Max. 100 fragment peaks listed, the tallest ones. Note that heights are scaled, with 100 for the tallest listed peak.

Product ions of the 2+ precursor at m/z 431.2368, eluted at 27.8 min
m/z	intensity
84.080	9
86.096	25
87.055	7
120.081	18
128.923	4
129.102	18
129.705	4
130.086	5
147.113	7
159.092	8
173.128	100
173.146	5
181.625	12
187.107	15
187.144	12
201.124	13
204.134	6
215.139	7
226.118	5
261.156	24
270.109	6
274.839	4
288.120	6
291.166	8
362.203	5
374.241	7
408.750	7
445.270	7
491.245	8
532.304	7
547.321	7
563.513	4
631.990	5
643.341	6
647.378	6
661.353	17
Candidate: SLESALGGK, strong
Theoretical neutral mass: 860.4603 Da | Precursor mass error: -1.5 ppm | Matched intensity: 66% | Cleavages seen: 6 of 8 | Stretches of unproven order: S1-L2, S4-A5
Peak identities:
173.128 → a2
86.096 → imm(L/I)
261.156 → y3
129.102 → y1-H2O
661.353 → y7
187.107 → y2-NH3
201.124 → b2
84.080 → imm(K-NH3)
532.304 → y6
147.113 → y1
374.241 → y4
288.120 → ESA internal
643.341 → y7-H2O
204.134 → y2
270.109 → ESA-H2O internal
130.086 → y1-NH3

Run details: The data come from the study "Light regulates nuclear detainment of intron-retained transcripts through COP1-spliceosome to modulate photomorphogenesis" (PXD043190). Sample origin: Arabidopsis thaliana. The study asks how light and the E3 ligase COP1 control intron retention and nuclear detainment of intron-retained transcripts through the spliceosome during Arabidopsis seedling photomorphogenesis. For this proteomics part, tagged dominant cop1-6 suppressor proteins (DCS1–DCS6) were immunoprecipitated from overexpression lines, and co-purified proteins were identified to define the DCS interactomes and their links to the spliceosome. Conditions of this sample: genotype: DCS2 overexpression (YFP tag); treatment: immunoprecipitation bait DCS2 (YFP tag). Proteolysis: trypsin. Fragment spectra were generated by HCD and measured on Orbitrap Fusion.